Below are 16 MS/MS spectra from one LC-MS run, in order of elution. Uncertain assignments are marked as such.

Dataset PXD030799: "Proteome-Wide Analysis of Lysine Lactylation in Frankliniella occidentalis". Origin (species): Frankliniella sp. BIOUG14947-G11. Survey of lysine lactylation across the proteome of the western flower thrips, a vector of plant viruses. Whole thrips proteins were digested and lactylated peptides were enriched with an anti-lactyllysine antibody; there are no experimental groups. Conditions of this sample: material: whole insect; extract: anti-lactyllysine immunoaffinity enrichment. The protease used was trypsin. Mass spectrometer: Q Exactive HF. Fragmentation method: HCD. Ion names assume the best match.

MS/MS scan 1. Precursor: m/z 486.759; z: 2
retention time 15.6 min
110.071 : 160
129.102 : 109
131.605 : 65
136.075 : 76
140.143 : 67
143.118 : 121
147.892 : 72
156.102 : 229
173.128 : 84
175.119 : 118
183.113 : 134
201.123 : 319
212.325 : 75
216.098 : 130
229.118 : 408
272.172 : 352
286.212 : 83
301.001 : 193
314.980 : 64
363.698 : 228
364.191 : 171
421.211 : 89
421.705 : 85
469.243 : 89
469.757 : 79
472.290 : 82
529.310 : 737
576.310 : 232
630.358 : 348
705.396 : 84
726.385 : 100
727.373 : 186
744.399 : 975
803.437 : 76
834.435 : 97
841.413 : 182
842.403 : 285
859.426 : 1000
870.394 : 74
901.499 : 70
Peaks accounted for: 175.119 y(1); 201.123 a(2); 216.098 NT internal; 229.118 b(2); 272.172 y(2); 363.698 y(6)-18^2; 364.191 y(6)-17^2; 421.211 y(7)-18^2; 421.705 y(7)-17^2; 472.290 y(3); 529.310 y(4); 630.358 y(5); 726.385 y(6)-18; 727.373 y(6)-17; 744.399 y(6); 841.413 y(7)-18; 842.403 y(7)-17; 859.426 y(7)
Suggested sequence: IDNTGK(+72.02)PR
Confidence in the match: 90%
Runners-up: none
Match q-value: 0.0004
Precursor neutral mass: 971.503 Da
Stretches of unproven order: none

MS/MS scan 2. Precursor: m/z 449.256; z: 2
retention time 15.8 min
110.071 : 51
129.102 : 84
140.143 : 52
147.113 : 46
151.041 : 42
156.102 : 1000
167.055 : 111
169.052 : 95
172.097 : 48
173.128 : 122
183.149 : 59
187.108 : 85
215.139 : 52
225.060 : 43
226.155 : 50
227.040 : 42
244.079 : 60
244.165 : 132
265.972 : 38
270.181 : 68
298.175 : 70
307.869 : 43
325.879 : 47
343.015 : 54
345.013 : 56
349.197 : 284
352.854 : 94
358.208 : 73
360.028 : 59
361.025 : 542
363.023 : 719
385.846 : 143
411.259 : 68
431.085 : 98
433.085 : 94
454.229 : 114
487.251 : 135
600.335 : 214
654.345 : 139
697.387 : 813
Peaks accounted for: 129.102 y(1)-18; 147.113 y(1); 173.128 a(1); 226.155 y(2)-18; 244.165 y(2); 270.181 a(2); 298.175 b(2); 349.197 y(6)^2; 358.208 y(3); 411.259 b(3); 454.229 PIEN internal; 487.251 y(4); 600.335 y(5); 654.345 b(5); 697.387 y(6)
Suggested sequence: K(+72.02)PIENPK
Confidence in the match: 90%
Runners-up: none
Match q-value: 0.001
Precursor neutral mass: 896.497 Da
Stretches of unproven order: none

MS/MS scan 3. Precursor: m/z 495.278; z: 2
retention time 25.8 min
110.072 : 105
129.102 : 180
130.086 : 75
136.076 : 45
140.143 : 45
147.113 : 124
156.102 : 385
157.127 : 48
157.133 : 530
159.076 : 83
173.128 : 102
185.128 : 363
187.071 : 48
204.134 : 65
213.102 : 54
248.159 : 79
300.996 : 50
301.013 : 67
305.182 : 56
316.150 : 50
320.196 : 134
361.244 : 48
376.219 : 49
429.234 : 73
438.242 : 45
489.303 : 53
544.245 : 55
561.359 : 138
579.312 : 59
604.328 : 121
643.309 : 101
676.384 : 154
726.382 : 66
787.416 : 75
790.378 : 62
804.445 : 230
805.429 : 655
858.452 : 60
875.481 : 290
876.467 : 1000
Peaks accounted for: 129.102 y(1)-18; 130.086 y(1)-17; 147.113 y(1); 157.133 a(2); 185.128 b(2); 248.159 y(2); 316.150 DK(+72.02) internal; 361.244 y(3); 429.234 DK(+72.02)L internal; 561.359 y(4); 676.384 y(5); 787.416 y(6)-18; 805.429 y(6); 858.452 y(7)-18; 876.467 y(7)
Suggested sequence: IAEDK(+72.02)LTK
Confidence in the match: 90%
Runners-up: none
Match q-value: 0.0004
Protein match: Cytochrome P450 6k1-like (LOC113203675, A0A6J1S686)
Precursor neutral mass: 988.541 Da
Stretches of unproven order: none

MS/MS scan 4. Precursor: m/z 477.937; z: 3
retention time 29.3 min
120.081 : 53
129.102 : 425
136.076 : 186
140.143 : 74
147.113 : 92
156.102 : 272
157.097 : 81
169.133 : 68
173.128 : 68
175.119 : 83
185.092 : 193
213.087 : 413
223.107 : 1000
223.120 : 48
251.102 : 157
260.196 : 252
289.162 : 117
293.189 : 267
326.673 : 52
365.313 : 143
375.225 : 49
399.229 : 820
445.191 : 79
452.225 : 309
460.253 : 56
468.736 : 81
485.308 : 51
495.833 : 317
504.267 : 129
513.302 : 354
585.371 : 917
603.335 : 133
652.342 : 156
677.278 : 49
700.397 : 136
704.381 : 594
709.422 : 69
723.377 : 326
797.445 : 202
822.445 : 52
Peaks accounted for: 136.076 immonium Y; 175.119 y(1); 289.162 y(3); 326.673 y(5)^2; 452.225 y(4); 460.253 y(8)^2; 485.308 a(5); 513.302 b(5); 652.342 y(5); 709.422 b(7); 723.377 y(6); 822.445 y(7)
Suggested sequence: KVDAVPVAK(+72.02)YGGR
Confidence in the match: 90%
Runners-up: none
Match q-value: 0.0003
Protein match: Isocitrate dehydrogenase [NAD] subunit gamma, mitochondrial isoform X1 (LOC113214657, A0A6J1TAN5)
Precursor neutral mass: 1430.789 Da
Stretches of unproven order: K1-V5

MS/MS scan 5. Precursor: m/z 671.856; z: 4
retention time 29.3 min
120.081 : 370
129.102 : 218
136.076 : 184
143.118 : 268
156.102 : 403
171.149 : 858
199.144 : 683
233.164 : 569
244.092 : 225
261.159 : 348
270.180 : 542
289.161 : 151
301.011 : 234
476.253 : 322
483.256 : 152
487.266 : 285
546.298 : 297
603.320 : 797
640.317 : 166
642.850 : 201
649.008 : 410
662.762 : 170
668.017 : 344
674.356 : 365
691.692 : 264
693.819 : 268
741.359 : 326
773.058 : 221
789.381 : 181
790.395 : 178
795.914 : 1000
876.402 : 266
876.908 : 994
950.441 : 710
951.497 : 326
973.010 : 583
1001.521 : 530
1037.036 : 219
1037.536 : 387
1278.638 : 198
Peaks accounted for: 171.149 a(2); 199.144 b(2); 244.092 NE internal; 270.180 b(3); 476.253 y(8)^2; 640.317 y(5); 649.008 y(17)^3; 668.017 y(18)^3; 691.692 y(19)^3; 741.359 y(6); 795.914 y(14)^2; 951.497 y(8); 973.010 y(17)^2; 1001.521 y(18)^2; 1037.036 y(19)^2; 1037.536 y(19)^2 13C; 1278.638 y(11)
Suggested sequence: VVAVNEAGPGK(+72.02)PSKPTEPITAEHQR
Confidence in the match: 35%
Runners-up: none
Precursor neutral mass: 2683.395 Da

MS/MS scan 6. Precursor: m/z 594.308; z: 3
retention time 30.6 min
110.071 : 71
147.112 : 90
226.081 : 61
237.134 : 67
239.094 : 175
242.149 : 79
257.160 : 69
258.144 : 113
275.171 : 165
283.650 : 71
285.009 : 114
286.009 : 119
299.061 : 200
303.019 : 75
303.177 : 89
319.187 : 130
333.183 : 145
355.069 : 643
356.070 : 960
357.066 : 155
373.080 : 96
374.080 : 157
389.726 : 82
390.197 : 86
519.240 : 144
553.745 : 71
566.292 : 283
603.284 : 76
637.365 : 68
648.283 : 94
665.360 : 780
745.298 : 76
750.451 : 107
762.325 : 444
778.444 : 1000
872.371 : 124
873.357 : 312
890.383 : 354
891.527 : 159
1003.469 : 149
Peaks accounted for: 110.071 immonium H; 147.112 y(1); 237.134 b(2); 242.149 IQ internal; 257.160 y(2)-18; 258.144 y(2)-17; 275.171 y(2); 283.650 b(4)^2; 333.183 b(5)^2; 389.726 b(6)^2; 390.197 y(3); 519.240 y(4); 566.292 b(4); 637.365 a(5); 648.283 y(5); 665.360 b(5); 745.298 y(6)-17; 750.451 a(6); 762.325 y(6); 778.444 b(6); 872.371 y(7)-18; 873.357 y(7)-17; 890.383 y(7); 891.527 b(7); 1003.469 y(8)
Suggested sequence: HVK(+72.02)EVLIQNEEDQK
Confidence in the match: 90%
Runners-up: none
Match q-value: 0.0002
Precursor neutral mass: 1779.902 Da
Stretches of unproven order: H1-V2, K3-E4

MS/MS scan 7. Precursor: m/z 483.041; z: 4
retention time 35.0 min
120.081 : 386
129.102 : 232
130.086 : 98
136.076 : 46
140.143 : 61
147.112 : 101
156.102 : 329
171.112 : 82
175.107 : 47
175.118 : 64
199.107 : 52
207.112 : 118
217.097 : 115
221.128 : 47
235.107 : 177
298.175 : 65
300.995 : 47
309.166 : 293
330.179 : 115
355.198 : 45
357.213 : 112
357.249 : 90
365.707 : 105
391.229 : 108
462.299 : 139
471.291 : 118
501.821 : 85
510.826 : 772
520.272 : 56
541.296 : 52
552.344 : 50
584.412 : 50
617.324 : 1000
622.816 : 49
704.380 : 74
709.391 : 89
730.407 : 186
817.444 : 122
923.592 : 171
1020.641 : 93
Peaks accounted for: 129.102 y(1)-18; 130.086 y(1)-17; 147.112 y(1); 355.198 PK(+72.02)G internal; 357.213 b(3); 357.249 y(3); 462.299 y(8)^2; 501.821 y(9)-18^2; 510.826 y(9)^2; 541.296 KDPK(+72.02) internal; 552.344 y(10)-18^2; 584.412 y(5); 923.592 y(8); 1020.641 y(9)
Suggested sequence: IKDPK(+72.02)GPTPPEIVKPLK
Confidence in the match: 30%
Runners-up: IK(+72.02)DPKGPTPPEIVKPLK (5%)
These differ only in where the modification sits.
Precursor neutral mass: 1928.135 Da

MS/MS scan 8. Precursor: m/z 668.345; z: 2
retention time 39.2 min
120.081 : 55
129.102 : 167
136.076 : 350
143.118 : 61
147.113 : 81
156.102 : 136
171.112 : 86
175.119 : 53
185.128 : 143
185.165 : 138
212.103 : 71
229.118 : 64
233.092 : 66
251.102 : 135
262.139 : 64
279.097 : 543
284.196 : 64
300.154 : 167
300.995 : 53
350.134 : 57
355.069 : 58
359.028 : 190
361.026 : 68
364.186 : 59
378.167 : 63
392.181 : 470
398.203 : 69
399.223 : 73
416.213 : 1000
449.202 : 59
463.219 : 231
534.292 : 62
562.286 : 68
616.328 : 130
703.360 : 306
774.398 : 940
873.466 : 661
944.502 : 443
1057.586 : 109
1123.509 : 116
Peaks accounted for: 129.102 y(1)-18; 136.076 immonium Y; 143.118 AV-28 internal; 147.113 y(1); 171.112 AV internal; 185.128 LA internal; 229.118 DL internal; 251.102 a(2); 262.139 y(2); 279.097 b(2); 284.196 LAV internal; 300.154 DLA internal; 364.186 a(3); 392.181 b(3); 398.203 y(4)-18; 399.223 DLAV internal; 416.213 y(4); 463.219 b(4); 534.292 a(5); 562.286 b(5); 774.398 y(7); 873.466 y(8); 944.502 y(9); 1057.586 y(10)
Suggested sequence: YDLAVSSK(+56.03)PGDK
Confidence in the match: 90%
Runners-up: none
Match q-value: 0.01
Protein match: Apolipophorins (LOC113210405, A0A9C6UD72)
Precursor neutral mass: 1334.675 Da
Stretches of unproven order: Y1-D2, S6-K8, P9-G10

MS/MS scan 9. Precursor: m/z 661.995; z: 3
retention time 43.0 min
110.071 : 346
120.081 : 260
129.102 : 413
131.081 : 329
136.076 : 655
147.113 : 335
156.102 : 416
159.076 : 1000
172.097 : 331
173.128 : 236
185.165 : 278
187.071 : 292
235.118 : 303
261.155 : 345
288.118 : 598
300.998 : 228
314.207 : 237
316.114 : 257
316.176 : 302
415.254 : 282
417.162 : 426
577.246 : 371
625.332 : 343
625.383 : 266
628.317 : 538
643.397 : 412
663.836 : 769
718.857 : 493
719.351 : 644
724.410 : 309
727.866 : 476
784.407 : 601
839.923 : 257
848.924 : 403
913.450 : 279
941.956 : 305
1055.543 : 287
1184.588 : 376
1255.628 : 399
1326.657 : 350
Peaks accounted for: 110.071 immonium H; 129.102 y(1)-18; 131.081 y(2)^2; 147.113 y(1); 159.076 b(2); 261.155 y(2); 288.118 b(3); 316.114 GEE internal; 417.162 b(4); 718.857 y(12)-17^2; 724.410 y(6); 839.923 y(14)-17^2
Suggested sequence: TGEELQ(+0.98)AAEDK(+86.04)VNHLNK at M+1
Confidence in the match: 40%
Runners-up: none
Precursor neutral mass: 1982.963 Da (M+1 peak)

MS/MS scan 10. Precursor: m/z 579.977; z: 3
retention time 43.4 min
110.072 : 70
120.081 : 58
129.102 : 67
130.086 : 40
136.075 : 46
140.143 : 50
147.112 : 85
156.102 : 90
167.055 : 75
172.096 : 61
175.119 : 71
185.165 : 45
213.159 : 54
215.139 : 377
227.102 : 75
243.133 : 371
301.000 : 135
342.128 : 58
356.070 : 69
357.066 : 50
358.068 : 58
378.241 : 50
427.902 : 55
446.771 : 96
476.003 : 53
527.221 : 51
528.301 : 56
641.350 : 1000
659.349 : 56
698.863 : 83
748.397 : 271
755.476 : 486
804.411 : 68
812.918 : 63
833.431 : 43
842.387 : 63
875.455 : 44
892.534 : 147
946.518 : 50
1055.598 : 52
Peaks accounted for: 110.072 immonium H; 136.075 immonium Y; 175.119 y(1); 215.139 a(2); 227.102 PE internal; 243.133 b(2); 342.128 DPE internal; 378.241 y(6)^2; 446.771 y(7)^2; 527.221 PEYH internal; 528.301 y(8)^2; 641.350 y(10)^2; 698.863 y(11)^2; 748.397 y(12)^2; 755.476 y(6); 804.411 y(13)-17^2; 812.918 y(13)^2; 892.534 y(7); 1055.598 y(8)
Suggested sequence: IEVDPEYHPK(+72.02)IIGR
Confidence in the match: 70%
Runners-up: none
Precursor neutral mass: 1736.909 Da

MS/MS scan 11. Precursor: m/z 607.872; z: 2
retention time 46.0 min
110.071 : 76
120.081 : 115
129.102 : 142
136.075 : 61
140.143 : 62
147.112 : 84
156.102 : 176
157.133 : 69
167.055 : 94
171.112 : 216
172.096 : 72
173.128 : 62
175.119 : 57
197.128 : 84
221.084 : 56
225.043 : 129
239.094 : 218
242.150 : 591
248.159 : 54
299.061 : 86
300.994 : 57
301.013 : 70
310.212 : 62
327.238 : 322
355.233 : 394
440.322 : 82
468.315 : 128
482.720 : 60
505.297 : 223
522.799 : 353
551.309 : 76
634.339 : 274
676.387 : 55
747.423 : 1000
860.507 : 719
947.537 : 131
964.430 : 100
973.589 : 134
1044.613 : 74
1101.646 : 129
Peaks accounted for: 129.102 y(1)-18; 147.112 y(1); 171.112 b(2); 242.150 b(3); 248.159 y(2); 327.238 a(4); 355.233 b(4); 440.322 a(5); 468.315 b(5); 505.297 y(4); 634.339 y(5); 747.423 y(6); 860.507 y(7); 973.589 y(8); 1101.646 y(10)
Suggested sequence: LGALIIEGK(+72.02)TK
Confidence in the match: 90%
Runners-up: none
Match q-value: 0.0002
Protein match: Bifunctional phosphoribosylaminoimidazole carboxylase/phosphoribosylaminoimidazole succinocarboxamide synthetase (LOC113205894, A0A6J1SA13)
Precursor neutral mass: 1213.729 Da
Stretches of unproven order: G8-K9

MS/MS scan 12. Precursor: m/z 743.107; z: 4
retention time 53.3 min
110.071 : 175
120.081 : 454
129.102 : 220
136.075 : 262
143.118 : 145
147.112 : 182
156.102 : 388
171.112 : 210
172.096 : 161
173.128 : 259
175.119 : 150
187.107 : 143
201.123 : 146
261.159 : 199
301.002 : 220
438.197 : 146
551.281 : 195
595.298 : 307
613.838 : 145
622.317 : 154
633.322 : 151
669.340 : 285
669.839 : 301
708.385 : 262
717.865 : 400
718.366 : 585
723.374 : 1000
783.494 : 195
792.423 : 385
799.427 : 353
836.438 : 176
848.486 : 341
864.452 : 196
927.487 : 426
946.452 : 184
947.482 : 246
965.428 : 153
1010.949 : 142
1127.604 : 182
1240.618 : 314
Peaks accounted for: 110.071 immonium H; 120.081 immonium F; 175.119 y(1); 595.298 y(4); 708.385 y(5); 836.438 y(6); 946.452 y(15)^2; 965.428 b(8); 1010.949 b(17)^2
Suggested sequence: HPDGK(+72.02)TEQITLNHTM(+15.99)NDLQISWFR
Confidence in the match: 30%
Runners-up: none
Precursor neutral mass: 2968.399 Da

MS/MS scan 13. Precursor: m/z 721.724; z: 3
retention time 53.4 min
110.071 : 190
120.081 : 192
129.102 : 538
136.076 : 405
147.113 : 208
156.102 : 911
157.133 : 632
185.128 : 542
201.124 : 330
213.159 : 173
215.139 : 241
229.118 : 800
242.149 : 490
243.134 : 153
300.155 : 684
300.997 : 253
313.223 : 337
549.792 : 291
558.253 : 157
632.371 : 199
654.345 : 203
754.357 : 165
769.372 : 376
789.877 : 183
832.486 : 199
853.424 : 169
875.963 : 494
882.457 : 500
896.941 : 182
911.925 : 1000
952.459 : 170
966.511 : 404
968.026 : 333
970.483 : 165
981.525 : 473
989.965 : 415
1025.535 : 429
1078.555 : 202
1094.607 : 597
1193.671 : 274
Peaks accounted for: 129.102 y(1)-18; 136.076 immonium Y; 147.113 y(1); 157.133 AL-28 internal; 185.128 AL internal; 201.124 a(2); 213.159 VL internal; 229.118 b(2); 300.155 b(3); 558.253 NENK(+72.02) internal; 654.345 y(5); 769.372 y(6); 875.963 y(14)^2; 882.457 y(7); 968.026 y(16)^2; 970.483 b(8); 981.525 y(8); 1025.535 y(17)^2; 1094.607 y(9); 1193.671 y(10)
Suggested sequence: IDALNENK(+72.02)VLVLDTDYKK
Confidence in the match: 85%
Runners-up: none
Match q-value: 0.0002
Protein match: Beta-lactoglobulin (LGB, P02754)
Precursor neutral mass: 2162.150 Da
Stretches of unproven order: N5-K8, T14-K17

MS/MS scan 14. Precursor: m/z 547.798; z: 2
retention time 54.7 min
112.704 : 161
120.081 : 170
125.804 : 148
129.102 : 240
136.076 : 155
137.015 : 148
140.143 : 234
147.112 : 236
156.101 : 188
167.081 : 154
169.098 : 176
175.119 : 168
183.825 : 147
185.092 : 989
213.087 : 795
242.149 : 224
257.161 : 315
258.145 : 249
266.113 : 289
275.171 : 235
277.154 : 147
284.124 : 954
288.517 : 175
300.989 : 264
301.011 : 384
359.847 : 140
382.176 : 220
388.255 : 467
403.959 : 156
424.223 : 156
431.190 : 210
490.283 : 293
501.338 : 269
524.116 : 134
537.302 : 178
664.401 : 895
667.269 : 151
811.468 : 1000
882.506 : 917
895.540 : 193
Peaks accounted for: 120.081 immonium F; 129.102 y(1)-18; 136.076 immonium Y; 147.112 y(1); 169.098 PA internal; 185.092 a(2); 213.087 b(2); 242.149 LQ internal; 257.161 y(2)-18; 258.145 y(2)-17; 266.113 b(3)-18; 275.171 y(2); 277.154 YI internal; 284.124 b(3); 382.176 AFY internal; 388.255 y(3); 424.223 FYI internal; 431.190 b(4); 490.283 y(8)^2; 501.338 y(4); 537.302 FYIL internal; 664.401 y(5); 811.468 y(6); 882.506 y(7)
Suggested sequence: DPAFYILQK
Confidence in the match: 99%
Runners-up: none
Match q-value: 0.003
Precursor neutral mass: 1093.581 Da
Stretches of unproven order: none

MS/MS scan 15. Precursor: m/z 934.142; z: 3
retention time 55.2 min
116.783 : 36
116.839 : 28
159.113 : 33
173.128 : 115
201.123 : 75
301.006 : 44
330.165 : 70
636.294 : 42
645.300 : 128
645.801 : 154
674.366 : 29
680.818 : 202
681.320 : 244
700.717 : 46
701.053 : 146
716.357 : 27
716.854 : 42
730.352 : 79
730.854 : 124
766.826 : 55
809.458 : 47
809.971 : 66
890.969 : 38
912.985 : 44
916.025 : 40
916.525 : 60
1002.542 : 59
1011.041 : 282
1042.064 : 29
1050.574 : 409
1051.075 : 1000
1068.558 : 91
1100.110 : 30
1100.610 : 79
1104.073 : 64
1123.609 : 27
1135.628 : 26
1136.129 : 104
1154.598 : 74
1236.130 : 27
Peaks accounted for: no ion series assigned
Suggested sequence: unknown
Precursor neutral mass: 2799.404 Da

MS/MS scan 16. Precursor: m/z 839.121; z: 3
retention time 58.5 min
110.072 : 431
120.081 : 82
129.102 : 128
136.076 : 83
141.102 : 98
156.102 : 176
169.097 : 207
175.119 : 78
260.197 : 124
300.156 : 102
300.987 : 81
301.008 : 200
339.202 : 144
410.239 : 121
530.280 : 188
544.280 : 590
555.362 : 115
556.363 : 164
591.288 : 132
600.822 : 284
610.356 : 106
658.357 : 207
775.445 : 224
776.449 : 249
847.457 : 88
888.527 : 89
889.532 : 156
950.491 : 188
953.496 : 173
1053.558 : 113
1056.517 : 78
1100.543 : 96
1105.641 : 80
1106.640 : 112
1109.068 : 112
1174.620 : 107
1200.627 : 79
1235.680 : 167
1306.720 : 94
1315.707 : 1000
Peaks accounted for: no ion series assigned
Suggested sequence: no reliable match
Precursor neutral mass: 2514.341 Da